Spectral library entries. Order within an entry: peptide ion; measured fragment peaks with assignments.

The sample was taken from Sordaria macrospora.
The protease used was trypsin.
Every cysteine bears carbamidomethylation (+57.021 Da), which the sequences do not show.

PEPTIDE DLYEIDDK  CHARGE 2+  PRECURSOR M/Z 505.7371
70.065 12
72.081 14
84.081 36 imm(K-NH3)
86.097 225 imm(L/I)
87.056 12
88.039 25 a1
110.071 32
120.081 18
129.102 66 y1-H2O
130.086 24 y1-NH3
136.076 338 imm(Y)
141.102 28
147.113 80 y1
156.103 22
173.128 91
183.112 84
184.096 15
196.596 10
201.123 999 a2
215.138 13
229.118 161 b2
234.145 13
244.129 16 y2-H2O
249.159 20
262.139 233 y2
265.117 78 int. YE-CO
293.113 149 int. YE
344.144 20 int. IDD
346.175 25
359.156 21 y3-H2O
377.166 160 y3
392.180 12 b3
406.197 15 int. LYE
451.227 17
490.249 192 y4
521.224 21 b4
601.283 76 y5-H2O
619.293 163 y5
636.249 20
681.284 10
746.333 14
782.355 318 y6
Match confidence: almost certain

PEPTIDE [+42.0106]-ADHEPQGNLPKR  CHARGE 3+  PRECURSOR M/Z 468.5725
101.070 54 imm(Q)
102.055 33 imm(E)
110.071 324 imm(H)
114.055 115 b1
115.086 22
120.081 30
126.445 22
129.102 209
130.087 22
136.076 33
147.113 30
172.071 29 int. GN
173.128 33
175.119 310 y1
196.519 60
226.118 25 int. PQ
226.155 60 int. PK
244.166 25
253.093 79 int. DH
267.109 66 int. HE
272.171 79
284.171 35
301.813 172
303.214 31 y2
338.146 102 a3
366.139 231 b3
382.134 83 int. DHE
383.240 78 y3-NH3
392.881 42
400.267 999 y3
431.223 53
438.248 36
455.266 42 y8^2+
455.764 100
462.898 36 prec-NH3^3+
463.231 109
477.173 23 b4-H2O
495.182 659 b4
511.286 58
513.350 193 y4
530.459 24
538.238 23
588.815 21
592.233 111 b5
603.342 38
607.247 22
608.232 24
609.261 182
627.393 54 y5
642.814 22
664.279 22
667.389 55 y6-NH3
684.413 340 y6
720.290 100 b6
777.309 27 b7
778.316 106
795.449 101 y7-NH3
875.334 38
891.346 75
892.358 143
903.123 25
910.531 44
1404.698 376
1441.791 25
Match confidence: almost certain